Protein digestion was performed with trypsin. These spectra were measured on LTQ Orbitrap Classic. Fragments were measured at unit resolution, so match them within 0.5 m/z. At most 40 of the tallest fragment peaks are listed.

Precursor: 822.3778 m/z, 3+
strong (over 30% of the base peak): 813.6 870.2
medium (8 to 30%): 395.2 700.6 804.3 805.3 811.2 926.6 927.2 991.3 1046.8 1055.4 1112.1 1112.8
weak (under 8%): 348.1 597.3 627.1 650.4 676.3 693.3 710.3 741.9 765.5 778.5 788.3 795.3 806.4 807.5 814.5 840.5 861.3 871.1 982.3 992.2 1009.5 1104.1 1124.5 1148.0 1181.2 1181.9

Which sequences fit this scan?
NGANQELLPEFKDDEDQEFAR
Est. probability: 0.99
Competing matches: none

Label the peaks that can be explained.
597.3 [b6-NH3] | 627.1 [y10(2+)] | 650.4 [y5] | 700.6 [y11(2+)] | 710.3 [b7-NH3] | 804.3 [y13-H2O(2+)] | 813.6 [y13(2+)] | 840.5 [b8] | 870.2 [y14(2+)] | 926.6 [y15(2+)] | 991.3 [y16(2+) or y8-H2O] | 1009.5 [y8] | 1055.4 [y17(2+)] | 1112.1 [y18(2+)] | 1124.5 [y9]

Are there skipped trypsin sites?
Yes; the enzyme missed 1, after K12.

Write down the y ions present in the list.
y5, y8, y9, y10, y11, y13, y14, y15, y17 and y18.